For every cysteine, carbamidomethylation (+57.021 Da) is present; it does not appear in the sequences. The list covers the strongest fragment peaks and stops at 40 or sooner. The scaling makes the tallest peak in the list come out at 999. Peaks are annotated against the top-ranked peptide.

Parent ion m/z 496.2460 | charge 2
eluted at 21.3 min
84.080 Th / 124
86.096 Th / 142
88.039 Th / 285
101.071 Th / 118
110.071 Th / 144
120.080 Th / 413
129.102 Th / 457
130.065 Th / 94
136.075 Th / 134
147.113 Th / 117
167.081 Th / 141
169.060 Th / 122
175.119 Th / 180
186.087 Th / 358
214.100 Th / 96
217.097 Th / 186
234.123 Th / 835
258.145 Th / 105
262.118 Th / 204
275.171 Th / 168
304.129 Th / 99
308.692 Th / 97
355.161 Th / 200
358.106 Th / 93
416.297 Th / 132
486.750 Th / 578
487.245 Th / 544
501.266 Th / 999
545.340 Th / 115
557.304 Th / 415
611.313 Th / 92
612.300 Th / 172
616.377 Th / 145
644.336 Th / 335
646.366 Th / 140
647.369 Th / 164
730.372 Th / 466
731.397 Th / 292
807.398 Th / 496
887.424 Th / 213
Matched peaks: 147.113 y(1) +K, 275.171 y(2) +Q, 501.266 y(4) +PE, 730.372 y(6) +TQ, 262.118 b(2) +NF, 129.102 y(1)-H2O, 258.145 y(2)-NH3, 611.313 y(5)-H2O, 612.300 y(5)-NH3, 234.123 a(2), 487.245 precursor-H2O²⁺, 355.161 internal QPE, 84.080 imm K-NH3, 101.071 imm Q, 120.080 imm F
Likeliest peptide: NFTQPEQK - 99%
Mods: none
Elemental formula: C43H66N12O15
Precursor error: +0.4 ppm
Intensity explained: 49%
Cleavages seen: 4 of 7
Neutral mass: 990.477 Da

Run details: The material is from Prevotella intermedia ATCC 25611 = DSM 20706. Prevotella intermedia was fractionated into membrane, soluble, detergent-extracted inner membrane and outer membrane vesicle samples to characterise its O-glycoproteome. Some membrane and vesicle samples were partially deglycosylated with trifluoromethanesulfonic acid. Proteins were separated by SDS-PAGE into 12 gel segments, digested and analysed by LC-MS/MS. Experimental condition: strain: ATCC 25611. Digestion was done with trypsin. Recorded on Orbitrap Fusion Lumos.